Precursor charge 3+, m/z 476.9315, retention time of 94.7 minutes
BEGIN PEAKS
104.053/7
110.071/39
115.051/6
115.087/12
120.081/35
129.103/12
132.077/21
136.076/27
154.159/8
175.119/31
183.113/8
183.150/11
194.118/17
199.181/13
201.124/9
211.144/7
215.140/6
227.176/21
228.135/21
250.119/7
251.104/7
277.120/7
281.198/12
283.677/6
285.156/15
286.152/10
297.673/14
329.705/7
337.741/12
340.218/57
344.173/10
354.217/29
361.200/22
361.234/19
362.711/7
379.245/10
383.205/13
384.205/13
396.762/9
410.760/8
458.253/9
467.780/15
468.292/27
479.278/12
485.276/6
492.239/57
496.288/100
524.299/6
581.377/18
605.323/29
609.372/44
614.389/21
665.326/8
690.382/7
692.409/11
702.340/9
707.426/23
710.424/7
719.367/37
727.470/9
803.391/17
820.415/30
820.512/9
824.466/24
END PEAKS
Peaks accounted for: y1 at 175.12 | y2 at 361.20 | y3 at 492.24 | y4 at 605.32 | y5 at 719.37 | y6 at 820.42 | b2 at 286.15 | b3 at 383.21 | b4 at 496.29 | b5 at 609.37 | b6 at 710.42 | b7 at 824.47 | y2-NH3 at 344.17 | y5-NH3 at 702.34 | y6-NH3 at 803.39 | y7-H2O^2+ at 458.25 | b6-H2O at 692.41 | a4 at 468.29 | a5 at 581.38 | int(PL-CO) at 183.15 | int(LI-CO) at 199.18 | int(PL) at 211.14 | int(IT) at 215.14 | int(LI) at 227.18 | int(NI) at 228.14 | imm. M at 104.05
Candidate peptides:
  REPLITNIMWR (99%)
Formula: C64H105N19O16S | Share of listed intensity explained: 52% | Bond coverage: 9 of 10 | Neutral mass: 1427.773 Da | Order taken from the database: R1-E2

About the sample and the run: Sample conditions: organism: Phelipanche ramosa; material: seeds. The protease used was trypsin. The peptide ions were fragmented by HCD; the mass spectrometer was Orbitrap Exploris 240.